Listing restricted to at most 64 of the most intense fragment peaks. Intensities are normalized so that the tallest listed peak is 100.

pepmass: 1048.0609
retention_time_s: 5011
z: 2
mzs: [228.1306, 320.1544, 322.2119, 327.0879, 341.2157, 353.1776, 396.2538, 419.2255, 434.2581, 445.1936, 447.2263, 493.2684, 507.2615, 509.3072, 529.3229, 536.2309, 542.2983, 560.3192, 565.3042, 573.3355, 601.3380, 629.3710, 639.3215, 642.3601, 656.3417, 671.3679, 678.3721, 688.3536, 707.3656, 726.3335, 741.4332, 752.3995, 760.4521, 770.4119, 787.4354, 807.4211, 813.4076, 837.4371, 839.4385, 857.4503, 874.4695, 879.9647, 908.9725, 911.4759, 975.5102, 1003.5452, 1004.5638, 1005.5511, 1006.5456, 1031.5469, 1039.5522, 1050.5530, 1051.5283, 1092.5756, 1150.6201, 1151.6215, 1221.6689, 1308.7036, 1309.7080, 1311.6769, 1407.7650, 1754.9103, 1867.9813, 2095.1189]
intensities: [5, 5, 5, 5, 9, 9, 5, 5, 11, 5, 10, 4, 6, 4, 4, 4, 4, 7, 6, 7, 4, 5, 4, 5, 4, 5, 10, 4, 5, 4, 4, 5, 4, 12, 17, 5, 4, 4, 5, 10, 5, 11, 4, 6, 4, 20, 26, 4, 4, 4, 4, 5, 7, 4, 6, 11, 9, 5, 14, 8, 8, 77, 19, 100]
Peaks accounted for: y4 (434.2581); y5 (565.3042); y6 (678.3721); y7 (807.4211); y9 (1003.5452); y10 (1150.6201); y11 (1221.6689); y12 (1308.7036); y13 (1407.7650); y16 (1754.9103); y17 (1867.9813); b2 (228.1306); b3 (341.2157); b5 (601.3380); b6 (688.3536); b7 (787.4354); b8 (874.4695); b10 (1092.5756); y9-H2O 2+ (493.2684); b7-NH3 (770.4119); b8-NH3 (857.4503); precursor-NH3 2+ (1039.5522); precursor (2095.1189); int. PYSV (447.2263)
Shortlist:
- INLPYSVSAFPVELMSLSK (0.99)
Modified residues: none
Molecular formula: C97H155N21O28S
Calculated mass: 2094.1071 Da
Precursor mass error: +0.1 ppm
Explained intensity: 60%
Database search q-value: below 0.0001
Protein match: Helicase HerA-like C-terminal domain-containing protein (SAMN05444388_11114, A0A1M5T770)
Protein positions: 107-125
Taxon: Flavobacterium johnsoniae

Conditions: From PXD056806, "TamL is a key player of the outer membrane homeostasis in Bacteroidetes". The sample derives from Flavobacterium johnsoniae. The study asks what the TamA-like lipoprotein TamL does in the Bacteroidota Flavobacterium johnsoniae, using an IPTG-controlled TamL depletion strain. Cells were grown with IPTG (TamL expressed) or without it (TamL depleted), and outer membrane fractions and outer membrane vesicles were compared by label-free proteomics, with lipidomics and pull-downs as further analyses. Sample conditions: medium: CYE medium. Proteins were proteolysed with trypsin. These spectra were measured on timsTOF Pro.